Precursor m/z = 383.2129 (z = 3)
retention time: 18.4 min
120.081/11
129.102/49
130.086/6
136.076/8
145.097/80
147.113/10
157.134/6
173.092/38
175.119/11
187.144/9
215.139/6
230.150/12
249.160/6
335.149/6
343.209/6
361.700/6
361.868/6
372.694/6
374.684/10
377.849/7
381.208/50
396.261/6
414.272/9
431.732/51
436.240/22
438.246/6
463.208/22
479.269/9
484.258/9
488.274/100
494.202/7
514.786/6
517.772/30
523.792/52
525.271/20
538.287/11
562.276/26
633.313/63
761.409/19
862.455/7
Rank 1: TALTKAVQC(+57.02)R
Reliability: confident
Modifications: carbamidomethylation on C9; Molecular formula: C47H86N16O15S; Calculated monoisotopic mass: 1146.6179 Da; Mass error: -0.9 ppm; Explained intensity: 71%
Peaks accounted for: 488.274 = y8++; 145.097 = a2; 633.313 = y5; 523.792 = y9++; 431.732 = y7++; 381.208 = y6++; 173.092 = b2; 562.276 = y4; 463.208 = y3; 761.409 = y6; 230.150 = int TK; 175.119 = y1; 414.272 = int ALTK; 187.144 = int LT-CO; 479.269 = y8-H2O++; 862.455 = y7; 335.149 = y2; 514.786 = y9-H2O++; 249.160 = b5-H2O++; 215.139 = int LT; 372.694 = y6-NH3++

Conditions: Conditions of this sample: run type: standard. Frag. method: HCD. Material: synthetic peptides.